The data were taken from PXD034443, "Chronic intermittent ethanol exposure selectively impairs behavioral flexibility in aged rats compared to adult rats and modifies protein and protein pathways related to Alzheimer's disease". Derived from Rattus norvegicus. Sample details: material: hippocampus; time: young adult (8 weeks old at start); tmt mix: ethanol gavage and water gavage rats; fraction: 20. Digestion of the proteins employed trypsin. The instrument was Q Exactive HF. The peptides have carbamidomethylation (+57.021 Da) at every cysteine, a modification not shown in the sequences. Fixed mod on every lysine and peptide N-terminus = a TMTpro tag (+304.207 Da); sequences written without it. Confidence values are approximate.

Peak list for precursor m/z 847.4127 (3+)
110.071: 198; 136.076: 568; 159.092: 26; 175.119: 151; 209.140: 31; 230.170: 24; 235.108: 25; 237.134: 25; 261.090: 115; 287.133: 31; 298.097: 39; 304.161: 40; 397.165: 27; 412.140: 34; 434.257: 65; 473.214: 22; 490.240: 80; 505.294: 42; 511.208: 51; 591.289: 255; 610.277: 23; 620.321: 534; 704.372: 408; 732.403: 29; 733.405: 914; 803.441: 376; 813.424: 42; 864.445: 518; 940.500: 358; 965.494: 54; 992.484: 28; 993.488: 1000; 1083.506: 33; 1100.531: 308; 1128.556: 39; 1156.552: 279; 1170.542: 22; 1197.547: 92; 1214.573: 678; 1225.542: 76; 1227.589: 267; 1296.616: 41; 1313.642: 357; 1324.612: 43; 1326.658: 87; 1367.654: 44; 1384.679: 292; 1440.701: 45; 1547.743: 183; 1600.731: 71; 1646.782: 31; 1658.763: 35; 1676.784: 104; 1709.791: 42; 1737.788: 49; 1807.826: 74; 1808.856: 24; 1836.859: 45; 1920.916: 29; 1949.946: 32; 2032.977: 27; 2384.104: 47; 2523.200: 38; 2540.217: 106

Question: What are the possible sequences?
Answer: EADIMEYAVNCHVITWER
Assignment confidence: 0.99

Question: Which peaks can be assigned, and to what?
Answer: y1 = 175.119, y2 = 304.161, y3 = 490.240, y4 = 591.289, y5 = 704.372, y6 = 803.441, y7 = 940.500, y8 = 1100.531, y9 = 1214.573, y10 = 1313.642, y11 = 1384.679, y12 = 1547.743, y13 = 1676.784, y14 = 1807.826, y15 = 1920.916, b1 = 434.257, b2 = 505.294, b3 = 620.321, b4 = 733.405, b5 = 864.445, b6 = 993.488, b7 = 1156.552, b8 = 1227.589, b9 = 1326.658, b10 = 1440.701, b11 = 1600.731, b12 = 1737.788, b13 = 1836.859, b14 = 1949.946, y2-NH3 = 287.133, y3-NH3 = 473.214, y8-NH3 = 1083.506, y9-NH3 = 1197.547, y10-NH3 = 1296.616, y11-NH3 = 1367.654, y13-H2O = 1658.763, b15-H2O = 2032.977, a6 = 965.494, a7 = 1128.556, a12 = 1709.791, a13 = 1808.856, p = 2540.217, internal-HV-CO = 209.140, internal-YA = 235.108, internal-HV = 237.134, internal-ME = 261.090, internal-CH = 298.097, internal-CHV = 397.165, internal-NCH = 412.140, internal-VNCH = 511.208, imm H = 110.071, imm Y = 136.076, imm W = 159.092

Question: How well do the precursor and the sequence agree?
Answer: We calculate m/z 847.4126, so the error is +0.1 ppm.

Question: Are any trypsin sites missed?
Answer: No missed cleavages.

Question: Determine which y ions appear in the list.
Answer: y1, y2, y3, y4, y5, y6, y7, y8, y9, y10, y11, y12, y13, y14 and y15.